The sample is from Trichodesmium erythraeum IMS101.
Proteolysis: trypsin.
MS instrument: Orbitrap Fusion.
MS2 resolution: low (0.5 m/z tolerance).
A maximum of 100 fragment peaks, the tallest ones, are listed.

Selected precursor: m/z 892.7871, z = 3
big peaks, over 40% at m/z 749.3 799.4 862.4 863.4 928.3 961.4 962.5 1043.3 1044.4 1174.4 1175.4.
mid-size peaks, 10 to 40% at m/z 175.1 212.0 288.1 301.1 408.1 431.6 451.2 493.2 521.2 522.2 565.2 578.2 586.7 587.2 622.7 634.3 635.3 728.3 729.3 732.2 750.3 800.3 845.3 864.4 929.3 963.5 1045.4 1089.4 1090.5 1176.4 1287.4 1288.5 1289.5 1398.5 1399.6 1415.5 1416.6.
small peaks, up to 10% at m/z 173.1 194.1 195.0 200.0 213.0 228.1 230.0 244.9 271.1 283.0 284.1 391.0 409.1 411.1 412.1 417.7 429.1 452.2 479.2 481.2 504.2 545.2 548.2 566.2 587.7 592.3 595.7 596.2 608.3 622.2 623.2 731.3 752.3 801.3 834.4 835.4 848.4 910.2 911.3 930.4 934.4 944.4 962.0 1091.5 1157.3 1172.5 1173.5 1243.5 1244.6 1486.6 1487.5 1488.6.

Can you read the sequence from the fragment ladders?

The precursor has m/z 892.7871 and charge 3+, which gives a neutral mass of 2675.339 Da.

y ladder, starting at 19.018 for water plus a proton, read from the C-terminus:
y1 175.1: +156.1 = R
y2 288.1: +113.0 = L/I
y3 451.2: +163.1 = Y
y4 565.2: +114.0 = N
y5 728.3: +163.1 = Y
y6 799.4: +71.1 = A
y7 928.3: +128.9 = E
y8 1043.3: +115.0 = D
y9 1174.4: +131.1 = M
y10 1287.4: +113.0 = L/I
y11 1415.5: +128.1 = K/Q
y12 1486.6: +71.1 = A
What remains between the final y ion and the whole peptide (MH+)? 1189.7 = an unresolved gap

Start at 1.007 (a proton) and follow the b series from the N-terminus:
b? 408.1: +407.1 = an unresolved gap
b? 521.2: +113.1 = L/I
b? 634.3: +113.1 = L/I
b? 749.3: +115.0 = D
b? 862.4: +113.1 = L/I
b? 961.4: +99.0 = V
b? 1089.4: +128.0 = K/Q

Given the precursor mass, the b ion at 1089.4 and the y ion at 1486.6 break bonds that are 101.4 apart: T

Putting the steps together: <407.1>LLDLV(K/Q)TA(K/Q)LMDEAYNYLR. This is not a full sequence. Read L as L or I.

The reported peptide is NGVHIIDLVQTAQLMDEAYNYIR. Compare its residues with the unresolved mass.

407.1 = NGVH (calculated 407.192)
Peptide mass: 2675.338 Da (calculated).

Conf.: almost certain
Assigned peaks: 862.4: b(8), 1174.4: y(9), 961.4: b(9), 1175.4: y(9) 13C, 1043.3: y(8), 863.4: b(8) 13C, 749.3: b(7), 928.3: y(7), 1044.4: y(8) 13C, 799.4: y(6), 521.2: b(5), 1287.4: y(10), 728.3: y(5), 565.2: y(4), 586.7: b(11)-H2O++, 929.3: y(7) 13C, 408.1: b(4), 800.3: y(6) 13C, 750.3: b(7) 13C, 175.1: y(1), 1089.4: b(10), 634.3: b(6), 729.3: y(5) 13C, 1415.5: y(11), 732.2: b(7)-NH3, 1090.5: b(10) 13C, 451.2: y(3), 431.6: b(8)++, 845.3: b(8)-NH3, 1416.6: y(11) 13C, 493.2: a(5), 288.1: y(2), 522.2: b(5) 13C, 596.2: b(11)++, 545.2: b(10)++, 283.0: y(4)++, 566.2: y(4) 13C, 481.2: b(9)++, 622.2: b(12)-H2O++, 834.4: a(8), 409.1: b(4) 13C, 944.4: b(9)-NH3, 911.3: y(7)-NH3, 910.2: y(7)-H2O, 1157.3: y(9)-NH3, 548.2: y(4)-NH3, 1172.5: b(11)-H2O, 391.0: b(4)-NH3, 1486.6: y(12), 504.2: b(5)-NH3, 731.3: b(7)-H2O